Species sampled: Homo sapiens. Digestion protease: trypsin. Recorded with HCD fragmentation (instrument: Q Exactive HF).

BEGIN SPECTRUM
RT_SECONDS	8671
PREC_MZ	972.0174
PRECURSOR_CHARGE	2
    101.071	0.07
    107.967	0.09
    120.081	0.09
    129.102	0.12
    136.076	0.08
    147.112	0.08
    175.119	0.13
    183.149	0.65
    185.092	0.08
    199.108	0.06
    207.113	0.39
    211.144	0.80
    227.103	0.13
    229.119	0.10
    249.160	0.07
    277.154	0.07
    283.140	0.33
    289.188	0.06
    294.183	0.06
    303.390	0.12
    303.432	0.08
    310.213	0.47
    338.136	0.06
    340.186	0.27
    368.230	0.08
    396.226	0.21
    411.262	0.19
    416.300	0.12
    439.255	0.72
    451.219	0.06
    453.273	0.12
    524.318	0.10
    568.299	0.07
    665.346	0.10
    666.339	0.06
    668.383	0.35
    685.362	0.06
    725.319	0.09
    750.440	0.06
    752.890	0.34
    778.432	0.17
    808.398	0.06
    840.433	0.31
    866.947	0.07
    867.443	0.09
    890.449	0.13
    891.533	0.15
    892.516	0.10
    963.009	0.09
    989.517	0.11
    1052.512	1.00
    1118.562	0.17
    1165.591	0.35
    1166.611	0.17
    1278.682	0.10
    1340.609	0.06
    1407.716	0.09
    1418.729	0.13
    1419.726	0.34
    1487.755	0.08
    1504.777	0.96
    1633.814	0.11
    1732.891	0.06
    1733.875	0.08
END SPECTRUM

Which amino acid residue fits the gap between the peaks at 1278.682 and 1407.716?
Between the peaks lies a gap of 129.034, matching glutamate (E), for which the residue mass is 129.043.

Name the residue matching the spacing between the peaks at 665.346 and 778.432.
A residue mass of 113.084, that of leucine or isoleucine (L/I), matches the observed gap of 113.086.

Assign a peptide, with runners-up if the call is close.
{"PIVEPEILPDGDHDLKR": 0.99}

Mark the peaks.
175.119 -> y1 | 416.300 -> y3 | 668.383 -> y5 | 840.433 -> y7 | 1052.512 -> y9 | 1165.591 -> y10 | 1278.682 -> y11 | 1407.716 -> y12 | 1504.777 -> y13 | 752.890 -> y13 2+ | 1633.814 -> y14 | 1732.891 -> y15 | 866.947 -> y15 2+ | 211.144 -> b2 | 310.213 -> b3 | 439.255 -> b4 | 665.346 -> b6 | 778.432 -> b7 | 1487.755 -> y13-NH3 | 808.398 -> y14-H2O 2+ | 183.149 -> a2 | 411.262 -> a4 | 750.440 -> a7 | 963.009 -> p-H2O 2+ | 199.108 -> internal EP-CO | 227.103 -> internal EP | 229.119 -> internal VE | 340.186 -> internal PEI | 453.273 -> internal PEIL | 867.443 -> y15 2+ M+1

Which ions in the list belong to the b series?
b2, b3, b4, b6 and b7.

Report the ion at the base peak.
The peak at m/z 1052.512 is y9: the last 9 residues (PDGDHDLKR), charge 1+.

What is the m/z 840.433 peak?
m/z: 840.433 | Ion: y7 | Description: the last 7 residues (GDHDLKR), charge 1+

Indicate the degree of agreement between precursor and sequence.
By calculation the m/z is 972.0153, which means an error of +2.2 ppm.